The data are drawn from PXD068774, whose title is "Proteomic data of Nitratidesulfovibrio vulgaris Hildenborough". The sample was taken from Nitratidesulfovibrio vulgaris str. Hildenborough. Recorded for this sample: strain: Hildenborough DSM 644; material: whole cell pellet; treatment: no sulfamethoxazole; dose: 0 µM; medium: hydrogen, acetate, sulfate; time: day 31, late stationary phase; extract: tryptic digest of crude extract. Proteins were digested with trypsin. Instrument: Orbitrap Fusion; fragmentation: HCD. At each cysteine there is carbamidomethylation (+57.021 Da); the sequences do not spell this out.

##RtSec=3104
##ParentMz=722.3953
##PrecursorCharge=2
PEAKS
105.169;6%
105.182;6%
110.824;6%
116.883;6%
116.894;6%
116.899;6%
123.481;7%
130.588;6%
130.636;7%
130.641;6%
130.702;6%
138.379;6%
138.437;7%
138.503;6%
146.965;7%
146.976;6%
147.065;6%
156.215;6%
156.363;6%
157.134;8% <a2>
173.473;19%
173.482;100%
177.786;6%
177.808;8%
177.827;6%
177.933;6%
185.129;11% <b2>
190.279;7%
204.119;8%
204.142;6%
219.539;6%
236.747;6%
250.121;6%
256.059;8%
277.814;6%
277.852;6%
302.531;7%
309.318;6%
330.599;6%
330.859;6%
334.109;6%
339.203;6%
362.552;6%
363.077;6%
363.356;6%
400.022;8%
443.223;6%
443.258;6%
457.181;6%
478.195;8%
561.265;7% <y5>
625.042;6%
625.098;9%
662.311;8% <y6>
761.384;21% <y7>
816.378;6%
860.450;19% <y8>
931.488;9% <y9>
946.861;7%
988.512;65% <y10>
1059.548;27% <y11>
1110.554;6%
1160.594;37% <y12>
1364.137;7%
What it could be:
1. ALVTAGAVVTDAEAR | 0.99
Modifications: none
Monoisotopic mass: 1442.7729 Da
Bonds covered: 9 of 14
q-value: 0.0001
From protein: Periplasmic chaperone PpiD (DVU_1065, Q72D64)
Position in protein: 163-177
Organism: Nitratidesulfovibrio vulgaris
Precursor neutral mass: 1442.776 Da
Order not shown by the fragments: A1-L2, D11-R15